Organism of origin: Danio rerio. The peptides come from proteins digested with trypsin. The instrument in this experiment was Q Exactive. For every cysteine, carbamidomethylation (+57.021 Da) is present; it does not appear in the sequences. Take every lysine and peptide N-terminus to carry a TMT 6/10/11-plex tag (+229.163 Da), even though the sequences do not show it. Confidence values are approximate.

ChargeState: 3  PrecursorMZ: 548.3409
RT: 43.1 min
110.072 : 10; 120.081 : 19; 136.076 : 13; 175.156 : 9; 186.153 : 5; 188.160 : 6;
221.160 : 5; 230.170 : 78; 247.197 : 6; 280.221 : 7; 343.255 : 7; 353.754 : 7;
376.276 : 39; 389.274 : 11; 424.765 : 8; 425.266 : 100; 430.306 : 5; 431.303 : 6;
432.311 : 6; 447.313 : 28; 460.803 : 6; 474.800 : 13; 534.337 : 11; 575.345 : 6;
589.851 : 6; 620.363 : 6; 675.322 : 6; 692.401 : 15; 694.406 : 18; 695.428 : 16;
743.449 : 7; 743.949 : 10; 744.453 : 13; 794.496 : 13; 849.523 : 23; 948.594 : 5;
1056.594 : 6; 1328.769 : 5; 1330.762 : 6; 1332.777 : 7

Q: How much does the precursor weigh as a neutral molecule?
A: 1642.001 Da = 3 × (m/z − 1.00728).

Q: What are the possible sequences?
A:
1) KFDVFTAK [firm]

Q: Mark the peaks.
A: y1 = 376.276, y2 = 447.313, y4 = 695.428, y5 = 794.496, y7 = 1056.594, b3 = 849.523, b3++ = 425.266, b4 = 948.594, b4++ = 474.800, b6-H2O++ = 589.851, imm(F) = 120.081, cleaved tag = 230.170